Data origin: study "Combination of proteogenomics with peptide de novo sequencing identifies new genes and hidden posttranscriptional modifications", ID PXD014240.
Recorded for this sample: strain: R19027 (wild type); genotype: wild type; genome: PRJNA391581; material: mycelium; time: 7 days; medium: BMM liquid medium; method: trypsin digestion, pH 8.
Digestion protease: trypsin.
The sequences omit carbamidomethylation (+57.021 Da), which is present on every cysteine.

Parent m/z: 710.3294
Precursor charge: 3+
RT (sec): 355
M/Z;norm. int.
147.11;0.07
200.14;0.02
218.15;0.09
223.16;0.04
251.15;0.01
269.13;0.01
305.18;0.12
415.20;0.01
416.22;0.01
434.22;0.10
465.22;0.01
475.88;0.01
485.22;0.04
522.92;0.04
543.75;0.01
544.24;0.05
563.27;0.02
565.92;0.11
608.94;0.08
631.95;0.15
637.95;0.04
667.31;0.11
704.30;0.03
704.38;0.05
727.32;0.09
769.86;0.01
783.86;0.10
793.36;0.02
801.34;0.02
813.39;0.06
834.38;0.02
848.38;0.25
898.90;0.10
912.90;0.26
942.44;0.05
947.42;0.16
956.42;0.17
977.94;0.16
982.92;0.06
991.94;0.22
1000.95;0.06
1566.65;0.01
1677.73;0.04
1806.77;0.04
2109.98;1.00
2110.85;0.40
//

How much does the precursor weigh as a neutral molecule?
2127.966 Da. Working: subtract the proton mass 1.00728 from the m/z, then multiply by 3.

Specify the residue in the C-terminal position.
That is lysine (K).

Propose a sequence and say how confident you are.
- EREEQERETHELEESAK: 99%

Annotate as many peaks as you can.
218.15 (y2+); 305.18 (y3+); 434.22 (y4+); 563.27 (y5+); 942.44 (y8+); 667.31 (y16+++); 415.20 (b3+); 544.24 (b4+); 801.34 (b6+); 543.75 (b8++); 727.32 (b11++); 783.86 (b12++); 848.38 (b13++); 912.90 (b14++); 956.42 (b15++); 991.94 (b16++); 200.14 (y2-H2O+); 416.22 (y4-H2O+); 269.13 (b2-NH3+); 1677.73 (b13-H2O+); 1806.77 (b14-H2O+); 947.42 (b15-H2O++); 982.92 (b16-H2O++)